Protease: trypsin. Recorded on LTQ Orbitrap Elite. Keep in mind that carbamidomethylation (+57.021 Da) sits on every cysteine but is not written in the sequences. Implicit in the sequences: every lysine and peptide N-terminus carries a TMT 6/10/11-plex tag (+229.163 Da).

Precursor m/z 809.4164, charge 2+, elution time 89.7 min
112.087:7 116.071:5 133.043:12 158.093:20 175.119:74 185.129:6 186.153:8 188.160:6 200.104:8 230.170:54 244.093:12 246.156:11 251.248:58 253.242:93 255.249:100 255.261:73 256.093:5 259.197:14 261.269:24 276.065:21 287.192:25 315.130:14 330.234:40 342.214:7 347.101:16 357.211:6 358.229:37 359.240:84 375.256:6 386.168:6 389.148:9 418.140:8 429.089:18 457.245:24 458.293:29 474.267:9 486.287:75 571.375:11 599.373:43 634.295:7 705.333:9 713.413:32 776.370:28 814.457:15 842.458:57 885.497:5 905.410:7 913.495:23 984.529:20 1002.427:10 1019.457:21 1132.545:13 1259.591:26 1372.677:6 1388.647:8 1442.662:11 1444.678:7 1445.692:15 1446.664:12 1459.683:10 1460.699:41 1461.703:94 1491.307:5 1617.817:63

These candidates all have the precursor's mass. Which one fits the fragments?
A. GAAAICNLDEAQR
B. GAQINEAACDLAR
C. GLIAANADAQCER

GAQINEAACDLAR, listed as B. b and y ions matched: 3 for A, 20 for B and 2 for C.

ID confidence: very high
Fragment assignments: 112.087 (immonium R-NH3); 133.043 (immonium C(cam)); 158.093 (y1-NH3); 175.119 (y1); 185.129 (internal LA); 200.104 (internal AQ); 230.170 (intact tag); 244.093 (internal NE); 246.156 (y2); 259.197 (a1); 276.065 (internal CD); 287.192 (b1); 315.130 (internal NEA); 330.234 (a2); 342.214 (y3-NH3); 347.101 (internal ACD); 358.229 (b2); 359.240 (y3); 386.168 (internal NEAA); 389.148 (internal CDL); 418.140 (internal AACD); 457.245 (y4-NH3); 458.293 (a3); 474.267 (y4); 486.287 (b3); 571.375 (a4); 599.373 (b4); 634.295 (y5); 705.333 (y6); 713.413 (b5); 776.370 (y7); 814.457 (a6); 842.458 (b6); 885.497 (a7); 905.410 (y8); 913.495 (b7); 984.529 (b8); 1002.427 (y9-NH3); 1019.457 (y9); 1132.545 (y10); 1259.591 (b10); 1372.677 (b11); 1617.817 (prec)